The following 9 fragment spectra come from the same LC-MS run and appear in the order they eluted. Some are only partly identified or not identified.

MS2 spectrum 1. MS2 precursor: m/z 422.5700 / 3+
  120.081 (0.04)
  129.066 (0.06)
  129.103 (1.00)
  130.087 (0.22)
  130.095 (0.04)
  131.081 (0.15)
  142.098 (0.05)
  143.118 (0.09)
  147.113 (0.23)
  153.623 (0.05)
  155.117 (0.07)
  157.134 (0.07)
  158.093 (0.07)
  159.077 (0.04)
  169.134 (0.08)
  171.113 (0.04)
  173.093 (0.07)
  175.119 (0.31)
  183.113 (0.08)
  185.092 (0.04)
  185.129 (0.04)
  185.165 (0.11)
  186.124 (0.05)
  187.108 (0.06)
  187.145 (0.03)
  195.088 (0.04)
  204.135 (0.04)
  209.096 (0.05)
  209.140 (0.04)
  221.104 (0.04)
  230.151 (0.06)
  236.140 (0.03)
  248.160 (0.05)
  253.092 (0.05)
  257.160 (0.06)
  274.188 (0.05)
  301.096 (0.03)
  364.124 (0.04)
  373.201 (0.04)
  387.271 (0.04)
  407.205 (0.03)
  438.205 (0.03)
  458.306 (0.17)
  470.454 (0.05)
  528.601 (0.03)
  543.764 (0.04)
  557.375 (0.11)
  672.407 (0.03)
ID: KAEQHDVALVR - almost certain
Mods: none; Formula: C54H92N18O17; Explained intensity: 22%
Annotation:
| m/z | ion |
|---|---|
| 175.119 | y1 |
| 458.306 | y4 |
| 557.375 | y5 |
| 183.113 | b2-NH3 |
| 158.093 | y1-NH3 |
| 257.160 | y2-NH3 |
| 274.188 | y2 |
| 387.271 | y3 |
| 672.407 | y6 |

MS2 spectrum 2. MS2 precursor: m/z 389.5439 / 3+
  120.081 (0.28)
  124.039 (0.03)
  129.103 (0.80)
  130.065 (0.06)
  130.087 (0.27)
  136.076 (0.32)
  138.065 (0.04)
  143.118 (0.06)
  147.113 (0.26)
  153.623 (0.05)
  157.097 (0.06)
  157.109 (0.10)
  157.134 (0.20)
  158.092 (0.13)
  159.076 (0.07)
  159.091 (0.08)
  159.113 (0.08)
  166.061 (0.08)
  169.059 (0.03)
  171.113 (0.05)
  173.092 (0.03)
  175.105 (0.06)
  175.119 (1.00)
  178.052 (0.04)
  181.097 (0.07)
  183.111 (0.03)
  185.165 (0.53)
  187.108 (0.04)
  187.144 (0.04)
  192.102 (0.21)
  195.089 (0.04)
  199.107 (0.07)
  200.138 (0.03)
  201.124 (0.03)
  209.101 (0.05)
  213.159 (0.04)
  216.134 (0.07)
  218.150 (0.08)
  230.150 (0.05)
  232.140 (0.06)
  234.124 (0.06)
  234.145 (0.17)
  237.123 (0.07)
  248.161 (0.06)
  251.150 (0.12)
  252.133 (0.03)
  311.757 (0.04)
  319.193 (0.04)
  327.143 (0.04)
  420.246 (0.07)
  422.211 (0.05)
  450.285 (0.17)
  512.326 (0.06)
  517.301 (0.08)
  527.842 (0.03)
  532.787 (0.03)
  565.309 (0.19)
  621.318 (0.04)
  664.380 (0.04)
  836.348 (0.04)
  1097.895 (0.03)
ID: LHGNLDPTATK - highly likely
Mods: none; Formula: C50H83N15O17; Explained intensity: 25%
Annotation:
| m/z | ion |
|---|---|
| 129.103 | y1-H2O |
| 130.087 | y1-NH3 |
| 147.113 | y1 |
| 251.150 | b2 |
| 517.301 | y5 |
| 420.246 | y4 |
| 248.161 | y2 |
| 230.150 | y2-H2O |
| 422.211 | b4 |
| 319.193 | y3 |

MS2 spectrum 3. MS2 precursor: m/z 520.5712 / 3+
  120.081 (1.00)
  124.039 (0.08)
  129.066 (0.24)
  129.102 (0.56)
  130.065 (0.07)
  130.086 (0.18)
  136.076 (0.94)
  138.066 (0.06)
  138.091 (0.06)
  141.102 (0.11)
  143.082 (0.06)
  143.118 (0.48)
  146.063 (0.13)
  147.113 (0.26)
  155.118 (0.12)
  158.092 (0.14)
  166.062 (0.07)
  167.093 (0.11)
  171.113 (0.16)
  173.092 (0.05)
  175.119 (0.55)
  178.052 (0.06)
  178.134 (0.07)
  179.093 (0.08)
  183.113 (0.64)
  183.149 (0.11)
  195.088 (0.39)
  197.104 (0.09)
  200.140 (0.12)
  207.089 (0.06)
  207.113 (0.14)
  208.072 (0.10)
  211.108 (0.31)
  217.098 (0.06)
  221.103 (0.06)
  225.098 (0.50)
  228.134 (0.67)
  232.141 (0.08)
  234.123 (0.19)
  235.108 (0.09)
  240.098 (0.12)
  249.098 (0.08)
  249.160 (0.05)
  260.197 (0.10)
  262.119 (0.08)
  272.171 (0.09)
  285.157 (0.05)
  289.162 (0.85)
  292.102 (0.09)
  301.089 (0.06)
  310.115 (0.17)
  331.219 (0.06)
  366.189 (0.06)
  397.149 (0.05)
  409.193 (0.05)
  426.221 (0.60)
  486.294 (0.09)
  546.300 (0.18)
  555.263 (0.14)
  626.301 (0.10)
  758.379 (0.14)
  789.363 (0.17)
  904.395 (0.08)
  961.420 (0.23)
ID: LNFSHGDYAEHGGR - almost certain
Mods: none; Formula: C67H94N22O22; Explained intensity: 62%
Annotation:
| m/z | ion |
|---|---|
| 120.081 | imm. F |
| 136.076 | imm. Y |
| 289.162 | y3 |
| 228.134 | b2 |
| 426.221 | y4 |
| 175.119 | y1 |
| 225.098 | SH internal |
| 195.088 | HG internal |
| 211.108 | b2-NH3 |
| 961.420 | y9 |
| 234.123 | NF-CO internal |
| 310.115 | HGD internal |
| 789.363 | y7 |
| 158.092 | y1-NH3 |
| 207.113 | FS-CO internal |
| 555.263 | y5 |
| 200.140 | a2 |
| 167.093 | HG-CO internal |
| 626.301 | y6 |
| 197.104 | SH-CO internal |
| 235.108 | FS internal |
| 232.141 | y2 |
| 262.119 | NF internal |
| 904.395 | y8 |
| 207.089 | SH-H2O internal |
| 217.098 | FS-H2O internal |
| 397.149 | SHGD internal |
| 409.193 | y4-NH3 |

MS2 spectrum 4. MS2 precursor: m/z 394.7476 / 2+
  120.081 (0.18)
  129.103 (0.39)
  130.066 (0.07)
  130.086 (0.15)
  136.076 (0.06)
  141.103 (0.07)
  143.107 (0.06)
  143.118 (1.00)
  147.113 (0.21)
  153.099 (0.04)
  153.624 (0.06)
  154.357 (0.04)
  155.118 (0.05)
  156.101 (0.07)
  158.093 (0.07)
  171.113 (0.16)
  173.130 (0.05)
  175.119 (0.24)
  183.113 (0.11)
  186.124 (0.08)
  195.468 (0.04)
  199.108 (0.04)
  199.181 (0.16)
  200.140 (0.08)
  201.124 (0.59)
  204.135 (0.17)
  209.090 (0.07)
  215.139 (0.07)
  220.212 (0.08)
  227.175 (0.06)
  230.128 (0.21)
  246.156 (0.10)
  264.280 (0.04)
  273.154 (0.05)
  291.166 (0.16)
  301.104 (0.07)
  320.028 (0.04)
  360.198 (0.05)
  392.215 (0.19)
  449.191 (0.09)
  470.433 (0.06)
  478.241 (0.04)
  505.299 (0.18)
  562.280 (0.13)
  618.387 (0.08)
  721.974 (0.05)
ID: GLILTSGK - almost certain
Mods: none; Formula: C35H65N9O11; Explained intensity: 48%
Annotation:
| m/z | ion |
|---|---|
| 143.118 | a2 |
| 129.103 | y1-H2O |
| 147.113 | y1 |
| 392.215 | y4 |
| 505.299 | y5 |
| 204.135 | y2 |
| 171.113 | b2 |
| 291.166 | y3 |
| 130.086 | y1-NH3 |
| 186.124 | y2-H2O |
| 618.387 | y6 |
| 273.154 | y3-H2O |
| 153.099 | b2-H2O |

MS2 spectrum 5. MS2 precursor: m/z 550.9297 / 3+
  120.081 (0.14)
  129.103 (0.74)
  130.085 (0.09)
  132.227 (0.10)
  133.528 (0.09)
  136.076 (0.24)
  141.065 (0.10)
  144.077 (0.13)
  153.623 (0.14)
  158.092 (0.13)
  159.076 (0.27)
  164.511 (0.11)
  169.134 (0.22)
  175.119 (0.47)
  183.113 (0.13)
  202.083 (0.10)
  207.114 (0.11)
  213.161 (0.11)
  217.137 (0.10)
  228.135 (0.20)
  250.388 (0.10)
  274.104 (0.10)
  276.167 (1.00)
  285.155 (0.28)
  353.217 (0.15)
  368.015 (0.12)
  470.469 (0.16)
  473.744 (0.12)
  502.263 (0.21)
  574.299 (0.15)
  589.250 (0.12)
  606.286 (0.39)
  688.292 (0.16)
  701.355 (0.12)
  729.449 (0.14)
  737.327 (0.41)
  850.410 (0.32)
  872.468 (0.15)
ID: TKDDNNILMNSETR - highly likely
Mods: none; Formula: C65H111N21O27S; Explained intensity: 36%
Annotation:
| m/z | ion |
|---|---|
| 276.167 | y2 |
| 175.119 | y1 |
| 737.327 | y6 |
| 606.286 | y5 |
| 850.410 | y7 |
| 688.292 | b6 |
| 158.092 | y1-NH3 |

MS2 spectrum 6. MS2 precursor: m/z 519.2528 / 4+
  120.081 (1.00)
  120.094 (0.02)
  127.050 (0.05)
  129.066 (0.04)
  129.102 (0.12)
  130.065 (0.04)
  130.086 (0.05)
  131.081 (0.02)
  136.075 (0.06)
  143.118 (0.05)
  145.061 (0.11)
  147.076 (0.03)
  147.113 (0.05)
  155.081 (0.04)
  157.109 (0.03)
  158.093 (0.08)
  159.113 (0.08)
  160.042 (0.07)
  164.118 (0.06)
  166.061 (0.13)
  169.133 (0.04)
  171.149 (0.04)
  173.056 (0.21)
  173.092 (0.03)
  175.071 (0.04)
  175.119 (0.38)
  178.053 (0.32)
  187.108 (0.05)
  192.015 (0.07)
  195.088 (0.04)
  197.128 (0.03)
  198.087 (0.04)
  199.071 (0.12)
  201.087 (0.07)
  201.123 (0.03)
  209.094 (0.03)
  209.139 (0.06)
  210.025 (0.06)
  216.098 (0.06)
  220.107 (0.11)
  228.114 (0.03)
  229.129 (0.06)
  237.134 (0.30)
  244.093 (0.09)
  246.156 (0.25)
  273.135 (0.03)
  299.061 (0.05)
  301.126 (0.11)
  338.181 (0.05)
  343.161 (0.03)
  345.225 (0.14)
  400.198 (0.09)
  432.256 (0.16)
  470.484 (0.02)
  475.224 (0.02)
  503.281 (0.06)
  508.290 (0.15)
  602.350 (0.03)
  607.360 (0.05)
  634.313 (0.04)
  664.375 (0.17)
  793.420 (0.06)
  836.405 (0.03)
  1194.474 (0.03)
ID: VHYHGTFTHGGVFDSSVAR - highly likely
Mods: none; Formula: C93H132N28O27; Explained intensity: 48%
Annotation:
| m/z | ion |
|---|---|
| 120.081 | imm. F |
| 175.119 | y1 |
| 237.134 | b2 |
| 246.156 | y2 |
| 432.256 | y4 |
| 345.225 | y3 |
| 400.198 | b3 |
| 158.093 | y1-NH3 |
| 159.113 | SV-CO internal |
| 136.075 | imm. Y |
| 229.129 | y2-NH3 |
| 209.139 | a2 |
| 187.108 | SV internal |
| 634.313 | y6 |
| 175.071 | SS internal |
| 195.088 | HG internal |
| 147.076 | SS-CO internal |
| 157.109 | y1-H2O |

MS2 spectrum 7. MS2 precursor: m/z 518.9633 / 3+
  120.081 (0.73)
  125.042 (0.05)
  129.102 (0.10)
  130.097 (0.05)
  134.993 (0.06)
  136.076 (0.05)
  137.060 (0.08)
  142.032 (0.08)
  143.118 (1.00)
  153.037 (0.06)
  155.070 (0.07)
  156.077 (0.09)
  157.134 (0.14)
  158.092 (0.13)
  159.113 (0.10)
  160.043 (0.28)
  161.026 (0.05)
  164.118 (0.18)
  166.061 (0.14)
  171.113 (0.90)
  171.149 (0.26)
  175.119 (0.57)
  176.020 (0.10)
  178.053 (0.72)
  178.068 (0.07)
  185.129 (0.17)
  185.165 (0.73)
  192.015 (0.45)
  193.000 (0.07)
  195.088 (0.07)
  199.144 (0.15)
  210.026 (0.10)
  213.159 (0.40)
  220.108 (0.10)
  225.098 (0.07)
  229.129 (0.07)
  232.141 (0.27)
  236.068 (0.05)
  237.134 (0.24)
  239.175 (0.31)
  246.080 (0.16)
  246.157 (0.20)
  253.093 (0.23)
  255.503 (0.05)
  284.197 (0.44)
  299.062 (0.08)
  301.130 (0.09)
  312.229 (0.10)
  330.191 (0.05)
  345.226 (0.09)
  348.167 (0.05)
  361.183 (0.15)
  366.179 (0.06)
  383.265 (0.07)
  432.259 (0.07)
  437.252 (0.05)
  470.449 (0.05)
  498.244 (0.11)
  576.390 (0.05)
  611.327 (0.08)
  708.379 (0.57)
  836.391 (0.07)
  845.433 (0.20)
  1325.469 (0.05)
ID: VALVVIDHPLHGER - almost certain
Mods: none; Formula: C70H115N21O19; Explained intensity: 35%
Annotation:
| m/z | ion |
|---|---|
| 143.118 | a2 |
| 171.113 | b2 |
| 708.379 | y6 |
| 175.119 | y1 |
| 284.197 | b3 |
| 845.433 | y7 |
| 361.183 | y3 |
| 158.092 | y1-NH3 |
| 498.244 | y4 |
| 312.229 | LVV internal |
| 611.327 | y5 |
| 383.265 | b4 |
| 366.179 | IDH internal |

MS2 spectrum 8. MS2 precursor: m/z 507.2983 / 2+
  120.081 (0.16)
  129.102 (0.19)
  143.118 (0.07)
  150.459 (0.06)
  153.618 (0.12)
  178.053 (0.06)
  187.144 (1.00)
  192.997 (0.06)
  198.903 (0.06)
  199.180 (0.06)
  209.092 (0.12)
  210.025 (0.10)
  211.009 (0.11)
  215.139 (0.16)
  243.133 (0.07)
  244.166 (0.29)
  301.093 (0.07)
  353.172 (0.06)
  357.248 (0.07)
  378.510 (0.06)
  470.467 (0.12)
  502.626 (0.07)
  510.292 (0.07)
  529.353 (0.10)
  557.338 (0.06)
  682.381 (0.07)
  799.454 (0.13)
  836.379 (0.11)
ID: TLLEAELPK - more likely than not
Annotation:
| m/z | ion |
|---|---|
| 187.144 | a2 |
| 244.166 | y2 |
| 129.102 | y1-H2O |
| 215.139 | b2 |
| 799.454 | y7 |
| 357.248 | y3 |
| 243.133 | LE internal |
| 510.292 | b5-H2O |
| 557.338 | y5 |

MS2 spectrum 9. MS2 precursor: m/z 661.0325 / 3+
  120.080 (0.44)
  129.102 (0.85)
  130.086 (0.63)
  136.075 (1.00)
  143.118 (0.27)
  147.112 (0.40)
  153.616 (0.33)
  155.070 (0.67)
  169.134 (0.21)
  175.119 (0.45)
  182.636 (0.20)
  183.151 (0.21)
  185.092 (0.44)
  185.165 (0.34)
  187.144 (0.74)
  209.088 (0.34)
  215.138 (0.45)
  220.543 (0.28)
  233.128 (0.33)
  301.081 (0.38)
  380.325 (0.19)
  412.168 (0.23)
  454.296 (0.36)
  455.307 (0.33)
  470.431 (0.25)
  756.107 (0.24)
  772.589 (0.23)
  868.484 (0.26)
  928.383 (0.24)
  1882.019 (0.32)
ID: unidentified

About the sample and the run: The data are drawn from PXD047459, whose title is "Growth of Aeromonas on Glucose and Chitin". The study covers Aeromonas bestiarum and Aeromonas rivuli. Two Aeromonas strains found in drinking water distribution systems were grown in biological triplicate shake flasks on M9 minimal medium with either glucose or amorphous chitin as the sole carbon (and, for chitin, nitrogen) source. Cell pellets and culture supernatants (secretome) were harvested at the growth plateau and analysed by label-free quantitative shotgun proteomics. The aim was to find the enzymes, transporters and pathways used to degrade and use chitin. The sample: strain: DSM 13956; material: culture supernatant (secretome); medium: M9 minimal medium with amorphous chitin 0.5 g/L. Proteolysis: trypsin. Instrument: Q Exactive HF (fragmentation by HCD).